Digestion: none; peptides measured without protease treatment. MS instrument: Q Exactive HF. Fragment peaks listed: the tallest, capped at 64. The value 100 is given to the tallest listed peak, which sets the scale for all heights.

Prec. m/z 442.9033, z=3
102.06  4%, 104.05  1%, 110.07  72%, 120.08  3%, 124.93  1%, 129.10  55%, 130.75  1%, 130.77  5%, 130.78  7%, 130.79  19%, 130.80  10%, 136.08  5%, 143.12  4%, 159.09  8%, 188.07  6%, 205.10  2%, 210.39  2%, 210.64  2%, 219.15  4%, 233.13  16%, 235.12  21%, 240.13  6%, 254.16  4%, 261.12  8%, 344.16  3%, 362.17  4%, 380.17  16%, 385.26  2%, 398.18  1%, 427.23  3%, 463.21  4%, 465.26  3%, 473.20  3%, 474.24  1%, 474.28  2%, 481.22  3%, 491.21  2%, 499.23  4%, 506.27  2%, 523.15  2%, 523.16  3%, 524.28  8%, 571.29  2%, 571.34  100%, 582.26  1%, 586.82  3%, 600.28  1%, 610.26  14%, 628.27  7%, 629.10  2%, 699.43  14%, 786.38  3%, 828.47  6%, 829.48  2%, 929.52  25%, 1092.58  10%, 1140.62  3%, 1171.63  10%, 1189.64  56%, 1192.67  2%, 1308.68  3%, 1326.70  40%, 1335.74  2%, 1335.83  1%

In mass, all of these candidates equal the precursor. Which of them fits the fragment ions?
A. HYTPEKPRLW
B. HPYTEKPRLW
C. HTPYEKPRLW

Candidate B. Compare the matched b and y ions: 8 for A, 13 for B and 8 for C.

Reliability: 99%
Ions assigned: y1 at 205.10; y3 at 474.28; y4 at 571.34; y5 at 699.43; y6 at 828.47; y7 at 929.52; y7++ at 465.26; y8 at 1092.58; y9 at 1189.64; b2 at 235.12; b3 at 398.18; b4 at 499.23; b5 at 628.27; y9-H2O at 1171.63; b3-H2O at 380.17; b4-H2O at 481.22; b5-H2O at 610.26; a5 at 600.28; prec at 1326.70; PY-CO internal at 233.13; PR internal at 254.16; PY internal at 261.12; PYT-H2O internal at 344.16; PYT internal at 362.17; PYTE internal at 491.21; imm. E at 102.06; imm. H at 110.07; imm. Y at 136.08; imm. W at 159.09